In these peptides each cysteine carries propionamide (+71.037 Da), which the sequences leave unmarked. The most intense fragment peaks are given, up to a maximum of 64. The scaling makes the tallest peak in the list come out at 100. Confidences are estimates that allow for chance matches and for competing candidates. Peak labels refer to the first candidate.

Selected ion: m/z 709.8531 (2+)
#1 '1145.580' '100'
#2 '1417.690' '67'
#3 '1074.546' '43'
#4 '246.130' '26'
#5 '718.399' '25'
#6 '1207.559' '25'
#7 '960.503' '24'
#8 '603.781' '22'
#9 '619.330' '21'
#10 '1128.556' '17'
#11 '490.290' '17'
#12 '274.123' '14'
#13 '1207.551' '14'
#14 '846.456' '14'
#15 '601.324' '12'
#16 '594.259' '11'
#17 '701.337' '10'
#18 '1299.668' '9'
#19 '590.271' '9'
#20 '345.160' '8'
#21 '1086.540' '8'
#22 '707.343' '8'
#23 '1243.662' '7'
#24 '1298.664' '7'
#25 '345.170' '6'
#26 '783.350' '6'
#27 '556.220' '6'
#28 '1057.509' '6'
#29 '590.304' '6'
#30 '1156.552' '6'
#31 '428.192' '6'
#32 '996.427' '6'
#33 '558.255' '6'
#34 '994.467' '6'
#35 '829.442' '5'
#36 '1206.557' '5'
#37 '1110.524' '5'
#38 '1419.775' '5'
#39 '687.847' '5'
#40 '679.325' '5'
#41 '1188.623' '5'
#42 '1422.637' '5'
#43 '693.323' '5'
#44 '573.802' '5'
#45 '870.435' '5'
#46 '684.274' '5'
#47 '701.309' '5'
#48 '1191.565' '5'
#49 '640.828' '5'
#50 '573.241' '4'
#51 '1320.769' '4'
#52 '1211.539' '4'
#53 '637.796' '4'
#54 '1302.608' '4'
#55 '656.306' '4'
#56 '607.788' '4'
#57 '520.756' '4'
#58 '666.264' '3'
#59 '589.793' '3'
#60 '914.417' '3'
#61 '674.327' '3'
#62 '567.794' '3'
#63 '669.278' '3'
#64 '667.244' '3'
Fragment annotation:
| m/z | ion |
|---|---|
| 490.290 | y_4 |
| 619.330 | y_5 +E |
| 718.399 | y_6 +V |
| 846.456 | y_7 +Q |
| 960.503 | y_8 +N |
| 1074.546 | y_9 +N |
| 1145.580 | y_10 +A |
| 274.123 | b_2 +CV |
| 345.160 | b_3 +A |
| 573.241 | b_5 +NN |
| 701.309 | b_6 +Q |
| 601.324 | y_5-H2O |
| 1057.509 | y_9-NH3 |
| 1128.556 | y_10-NH3 |
| 556.220 | b_5-NH3 |
| 684.274 | b_6-NH3 |
| 783.350 | b_7-NH3 |
| 246.130 | a_2 |
| 701.337 | p-NH3 2+ |
| 428.192 | int ANNQ |
Leading candidate: CVANNQVETLEK (secure, 99%)
PTMs: only the fixed ones; Elemental formula: C58H99N17O22S; Theoretical neutral mass: 1417.6871 Da; Error: +3.2 ppm; Matched intensity: 52%; Cleavages seen: 7 of 11; Protein: Leucine-rich PPR motif-containing protein, mitochondrial (LRPPRC, P42704); Location: 930-941; Stretches of unproven order: C1-V2, T9-K12

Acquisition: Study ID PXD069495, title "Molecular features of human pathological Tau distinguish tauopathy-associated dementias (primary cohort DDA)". Taxon: Homo sapiens. Sample details: material: cerebral cortex; clinical group: Alzheimer disease; extract: sarkosyl-insoluble fraction. Proteolytic enzyme: trypsin. The measurements were made on timsTOF Pro.